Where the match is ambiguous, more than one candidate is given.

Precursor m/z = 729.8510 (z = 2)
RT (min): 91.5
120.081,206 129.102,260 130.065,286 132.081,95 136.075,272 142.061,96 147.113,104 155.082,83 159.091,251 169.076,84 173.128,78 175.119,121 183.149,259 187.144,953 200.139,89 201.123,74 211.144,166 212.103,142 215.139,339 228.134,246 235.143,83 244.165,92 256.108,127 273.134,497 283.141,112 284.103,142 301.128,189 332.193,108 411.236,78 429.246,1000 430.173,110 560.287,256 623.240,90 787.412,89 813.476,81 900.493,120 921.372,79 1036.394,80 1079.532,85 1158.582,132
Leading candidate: NWEELNIMPGGAK
Conf.: 90%
Not ruled out: none close
Theoretical neutral mass: 1457.6973 Da
Backbone bonds with an ion: 8 of 12
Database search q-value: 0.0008
Precursor neutral mass: 1457.687 Da
Ion assignments:
m/z 429.25: y5
m/z 273.13: a2
m/z 129.10: y1-H2O
m/z 560.29: y6
m/z 159.09: Imm-W
m/z 301.13: b2
m/z 284.10: b2-NH3
m/z 212.10: int(PGG)
m/z 1158.58: y11
m/z 900.49: y9
m/z 283.14: int(PGGA)
m/z 430.17: b3
m/z 332.19: y4
m/z 147.11: y1
m/z 787.41: y8
m/z 200.14: y2-H2O
m/z 201.12: y2-NH3

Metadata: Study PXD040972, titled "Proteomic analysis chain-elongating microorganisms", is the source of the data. A chain-elongating enrichment culture dominated by Clostridium kluyveri was grown in batch bioreactors with ethanol as the only substrate (or with added acetate or butyrate) to test whether the catabolic stoichiometry shifts, for example to direct ethanol-to-hexanoate conversion. Whole-cell shotgun proteomics compared biomass from the inoculum with samples taken at the start of later metabolic phases of the ethanol-only batch, each injected in technical replicate. Recorded for this sample: organism: Clostridium kluyveri-dominated enrichment culture; material: cell pellet; medium: mineral medium. Digestion of the proteins employed trypsin. Run on Q Exactive, fragmented with HCD.